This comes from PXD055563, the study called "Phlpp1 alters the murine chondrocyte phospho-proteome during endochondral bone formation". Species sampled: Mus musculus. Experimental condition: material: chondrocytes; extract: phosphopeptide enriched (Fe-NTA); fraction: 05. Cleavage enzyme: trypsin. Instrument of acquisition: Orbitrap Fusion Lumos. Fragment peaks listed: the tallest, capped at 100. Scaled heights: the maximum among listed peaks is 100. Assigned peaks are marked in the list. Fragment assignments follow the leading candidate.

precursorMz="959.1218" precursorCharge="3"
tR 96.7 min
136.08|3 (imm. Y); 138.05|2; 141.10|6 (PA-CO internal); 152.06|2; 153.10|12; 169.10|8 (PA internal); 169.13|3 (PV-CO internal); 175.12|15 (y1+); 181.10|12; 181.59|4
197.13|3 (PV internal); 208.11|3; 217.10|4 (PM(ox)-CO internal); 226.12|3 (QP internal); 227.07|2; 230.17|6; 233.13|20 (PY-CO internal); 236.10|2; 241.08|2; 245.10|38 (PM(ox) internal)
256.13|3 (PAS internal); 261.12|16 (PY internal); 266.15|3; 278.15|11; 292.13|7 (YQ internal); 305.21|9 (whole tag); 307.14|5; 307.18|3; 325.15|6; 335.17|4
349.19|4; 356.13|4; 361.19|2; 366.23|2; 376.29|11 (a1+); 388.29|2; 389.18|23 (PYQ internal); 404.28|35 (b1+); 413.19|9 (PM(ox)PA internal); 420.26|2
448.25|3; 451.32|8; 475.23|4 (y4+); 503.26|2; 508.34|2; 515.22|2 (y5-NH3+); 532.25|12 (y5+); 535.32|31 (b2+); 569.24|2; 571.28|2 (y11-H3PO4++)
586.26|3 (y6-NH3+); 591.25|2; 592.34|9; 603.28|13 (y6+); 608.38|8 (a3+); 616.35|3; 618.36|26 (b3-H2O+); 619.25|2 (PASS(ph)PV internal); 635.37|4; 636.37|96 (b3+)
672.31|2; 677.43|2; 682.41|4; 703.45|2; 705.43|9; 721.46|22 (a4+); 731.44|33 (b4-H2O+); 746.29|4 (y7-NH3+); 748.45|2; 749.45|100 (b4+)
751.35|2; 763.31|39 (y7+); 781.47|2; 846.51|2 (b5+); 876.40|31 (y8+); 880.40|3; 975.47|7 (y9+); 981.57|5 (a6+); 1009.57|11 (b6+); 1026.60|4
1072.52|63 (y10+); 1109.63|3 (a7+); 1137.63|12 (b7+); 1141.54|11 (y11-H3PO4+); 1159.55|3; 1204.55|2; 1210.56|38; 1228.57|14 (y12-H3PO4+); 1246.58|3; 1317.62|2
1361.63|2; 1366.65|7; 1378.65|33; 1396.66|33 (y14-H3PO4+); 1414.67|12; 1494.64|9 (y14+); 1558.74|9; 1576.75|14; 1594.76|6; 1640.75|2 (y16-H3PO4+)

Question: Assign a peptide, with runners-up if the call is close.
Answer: (tmtpro)-VMTIPYQPM(ox)PASS(ph)PVIC(cam)AGGQDR
ID confidence: 85%
Could also be: (tmtpro)-VMTIPYQPM(ox)PAS(ph)SPVIC(cam)AGGQDR [15%]

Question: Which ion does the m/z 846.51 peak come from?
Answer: At m/z 846.51: b5+, corresponding to the first 5 residues (VMTIP), charge 1+.

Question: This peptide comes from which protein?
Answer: Poly(rC)-binding protein 1 (Pcbp1, P60335), residues 178 to 200.